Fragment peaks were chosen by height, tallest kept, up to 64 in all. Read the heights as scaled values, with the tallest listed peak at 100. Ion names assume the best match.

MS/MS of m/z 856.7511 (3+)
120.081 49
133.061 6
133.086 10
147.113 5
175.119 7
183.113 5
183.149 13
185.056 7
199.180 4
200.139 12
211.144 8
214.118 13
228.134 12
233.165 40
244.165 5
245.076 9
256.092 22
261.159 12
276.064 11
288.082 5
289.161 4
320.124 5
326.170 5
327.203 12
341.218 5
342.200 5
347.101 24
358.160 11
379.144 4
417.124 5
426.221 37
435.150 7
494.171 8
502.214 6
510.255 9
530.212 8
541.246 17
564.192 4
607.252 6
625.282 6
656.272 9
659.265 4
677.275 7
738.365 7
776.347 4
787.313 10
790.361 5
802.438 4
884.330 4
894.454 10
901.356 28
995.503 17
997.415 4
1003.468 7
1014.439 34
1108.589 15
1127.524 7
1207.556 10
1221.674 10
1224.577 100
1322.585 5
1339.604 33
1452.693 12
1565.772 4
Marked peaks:
1224.58: y10
120.08: F immonium
233.17: a2
426.22: y3
1014.44: y8
1339.60: y11
901.36: y7
541.25: y4
183.15: int(PI-CO)
214.12: int(VN)
1452.69: y12
200.14: int(NL-CO)
261.16: b2
327.20: int(LVN)
228.13: int(NL)
358.16: int(DEL)
1207.56: y10-NH3
787.31: y6
245.08: int(DE)
656.27: y5
211.14: int(PI)
175.12: y1
1127.52: y9
677.28: b6
435.15: int(FGDD)
1003.47: b9
417.12: int(GDDE)
1322.59: y11-NH3
320.12: y5-NH3^2+
790.36: b7
326.17: int(IDP)
342.20: int(ELV)
288.08: int(GDD)
341.22: int(NLI)
659.27: b6-H2O
1565.77: y13
884.33: y7-NH3
997.42: y8-NH3
289.16: y2
ID: IFGDDELVNLIDPILNMDDHNR - high
Calculated monoisotopic mass: 2567.2326 Da | Mass error: -0.4 ppm | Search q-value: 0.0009

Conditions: Species listed for the study: Spodoptera frugiperda and Trichoplusia ni. Experimental condition: strain: Sf21; material: cells; extract: tryptic peptides, high pH reversed-phase prefractionated; method: MaxQuant Andromeda peak list, HCD FTMS. The peptides come from proteins digested with trypsin. Where isotope peaks gave a fragment's charge, it was converted to its singly charged m/z.